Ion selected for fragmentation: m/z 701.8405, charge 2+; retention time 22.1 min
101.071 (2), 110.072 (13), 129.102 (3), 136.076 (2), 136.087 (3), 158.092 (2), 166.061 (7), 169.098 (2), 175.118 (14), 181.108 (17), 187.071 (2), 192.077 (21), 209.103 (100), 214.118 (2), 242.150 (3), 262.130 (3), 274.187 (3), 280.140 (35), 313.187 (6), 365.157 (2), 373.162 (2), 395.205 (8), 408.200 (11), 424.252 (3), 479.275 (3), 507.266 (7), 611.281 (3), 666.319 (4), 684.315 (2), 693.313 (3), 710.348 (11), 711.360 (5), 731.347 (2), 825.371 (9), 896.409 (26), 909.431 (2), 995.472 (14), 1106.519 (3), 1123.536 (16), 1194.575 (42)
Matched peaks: 101.071 -> imm. Q; 110.072 -> imm. H; 136.076 -> imm. Y; 158.092 -> y1-NH3; 175.118 -> y1; 181.108 -> a2; 187.071 -> internal AD; 209.103 -> b2; 262.130 -> b3-H2O; 280.140 -> b3; 395.205 -> y3; 408.200 -> b4; 479.275 -> a5; 507.266 -> b5; 611.281 -> y5; 666.319 -> y12^2+; 710.348 -> y6; 825.371 -> y7; 896.409 -> y8; 995.472 -> y9; 1106.519 -> y10-NH3; 1123.536 -> y10; 1194.575 -> y11
Assignment: AHAQVADVSEYGR - high, 99%
Mods: none
Calculated mass: 1401.6637 Da
Precursor mass error: +2.0 ppm
Backbone bonds with an ion: 10 of 12
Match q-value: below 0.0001
Taxon: Myxococcus xanthus
Precursor neutral mass: 1401.666 Da
Stretches of unproven order: S9-E10, Y11-G12

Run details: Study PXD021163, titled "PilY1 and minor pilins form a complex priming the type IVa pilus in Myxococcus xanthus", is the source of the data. The sample was sourced from Myxococcus xanthus DK 1622. Sample conditions: strain: DK1622 derivative. For digestion, trypsin was used. Spectra were acquired on Q Exactive.